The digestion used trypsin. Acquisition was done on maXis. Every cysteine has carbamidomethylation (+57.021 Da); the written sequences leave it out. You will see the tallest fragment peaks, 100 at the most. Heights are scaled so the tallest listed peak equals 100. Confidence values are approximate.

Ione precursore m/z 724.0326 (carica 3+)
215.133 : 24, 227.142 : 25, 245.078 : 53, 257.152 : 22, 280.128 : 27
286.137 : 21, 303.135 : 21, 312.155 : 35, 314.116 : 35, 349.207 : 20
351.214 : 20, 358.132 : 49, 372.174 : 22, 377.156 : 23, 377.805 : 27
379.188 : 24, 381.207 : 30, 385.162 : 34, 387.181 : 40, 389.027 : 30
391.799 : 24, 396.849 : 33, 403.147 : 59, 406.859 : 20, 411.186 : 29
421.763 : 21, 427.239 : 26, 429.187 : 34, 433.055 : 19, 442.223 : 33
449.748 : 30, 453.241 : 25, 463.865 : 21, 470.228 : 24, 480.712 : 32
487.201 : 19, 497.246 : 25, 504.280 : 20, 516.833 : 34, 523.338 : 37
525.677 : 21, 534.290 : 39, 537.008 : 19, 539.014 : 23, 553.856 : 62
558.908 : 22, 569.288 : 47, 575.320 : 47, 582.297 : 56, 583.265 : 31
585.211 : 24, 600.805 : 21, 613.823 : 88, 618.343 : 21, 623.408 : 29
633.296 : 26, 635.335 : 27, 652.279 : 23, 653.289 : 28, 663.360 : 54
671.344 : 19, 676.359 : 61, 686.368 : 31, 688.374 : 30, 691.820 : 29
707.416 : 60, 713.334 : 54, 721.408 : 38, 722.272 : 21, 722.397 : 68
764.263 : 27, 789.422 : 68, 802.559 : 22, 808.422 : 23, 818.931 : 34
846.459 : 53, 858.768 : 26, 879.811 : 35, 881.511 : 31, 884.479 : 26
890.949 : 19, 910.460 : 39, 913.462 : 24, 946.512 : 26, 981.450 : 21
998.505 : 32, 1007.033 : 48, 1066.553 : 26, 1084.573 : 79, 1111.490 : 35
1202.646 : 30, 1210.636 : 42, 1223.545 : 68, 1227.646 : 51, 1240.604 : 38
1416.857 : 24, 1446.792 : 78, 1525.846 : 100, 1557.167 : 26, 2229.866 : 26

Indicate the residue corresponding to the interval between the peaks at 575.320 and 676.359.
With a residue mass of 101.048, threonine (T) matches the gap of 101.039.

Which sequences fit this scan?
- SADELESIVAAHTGITALTDR, 99%

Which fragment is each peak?
b4 at 403.147 | y4 at 504.280 | y5 at 575.320 | y12^2 at 613.823 | y13^2 at 663.360 | y19^3 at 671.344 | y6 at 676.359 | y16-H2O^2 at 818.931 | y8 at 846.459 | y17^2 at 884.479 | b20^2 at 998.505 | y10-H2O at 1066.553 | y10 at 1084.573 | y15 at 1525.846